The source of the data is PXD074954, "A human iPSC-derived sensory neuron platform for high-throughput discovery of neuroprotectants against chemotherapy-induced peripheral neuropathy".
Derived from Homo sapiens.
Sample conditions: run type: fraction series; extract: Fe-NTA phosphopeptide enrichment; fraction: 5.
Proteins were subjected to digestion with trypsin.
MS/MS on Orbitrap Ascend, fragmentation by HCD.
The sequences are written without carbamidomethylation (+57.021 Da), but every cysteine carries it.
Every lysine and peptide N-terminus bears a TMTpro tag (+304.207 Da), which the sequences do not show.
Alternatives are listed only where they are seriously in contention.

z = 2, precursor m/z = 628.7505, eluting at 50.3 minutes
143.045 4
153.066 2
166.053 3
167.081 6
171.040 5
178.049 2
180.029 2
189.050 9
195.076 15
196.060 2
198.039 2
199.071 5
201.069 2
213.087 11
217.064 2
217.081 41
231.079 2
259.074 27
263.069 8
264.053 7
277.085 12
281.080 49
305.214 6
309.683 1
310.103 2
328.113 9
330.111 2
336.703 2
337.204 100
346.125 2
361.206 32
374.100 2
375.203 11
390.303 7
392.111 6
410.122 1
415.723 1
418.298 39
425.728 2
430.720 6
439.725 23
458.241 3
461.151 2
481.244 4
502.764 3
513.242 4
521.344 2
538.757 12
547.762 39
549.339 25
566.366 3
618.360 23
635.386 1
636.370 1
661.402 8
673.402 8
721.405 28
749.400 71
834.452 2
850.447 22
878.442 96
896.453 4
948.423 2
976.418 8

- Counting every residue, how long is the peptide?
  The peptide is 7 residues long.

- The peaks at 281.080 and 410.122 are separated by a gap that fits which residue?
  A gap of 129.042 fits glutamate (E), residue mass 129.043.

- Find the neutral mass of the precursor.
  1255.486 Da. Working: subtract the proton mass 1.00728 from the m/z, then multiply by 2.

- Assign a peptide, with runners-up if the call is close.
  LMS[Phospho]MEM[Oxidation]D
P(correct): 99%

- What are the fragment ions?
  * 217.081 = y2-CH4SO
* 263.069 = y2-H2O
* 281.080 = y2
* 305.214 = cleaved tag
* 346.125 = y3-CH4SO
* 390.303 = a1
* 392.111 = y3-H2O
* 410.122 = y3
* 418.298 = b1
* 521.344 = a2
* 549.339 = b2
* 618.360 = b3-H3PO4
* 749.400 = b4-H3PO4
* 878.442 = b5-H3PO4
* 948.423 = a5
* 976.418 = b5

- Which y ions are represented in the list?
  y2 and y3.

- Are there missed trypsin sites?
  Missed sites: 0.

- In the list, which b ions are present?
  b1, b2 and b5.

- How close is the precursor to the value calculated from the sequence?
  The theoretical m/z is 628.7503, which gives an error of +0.3 ppm.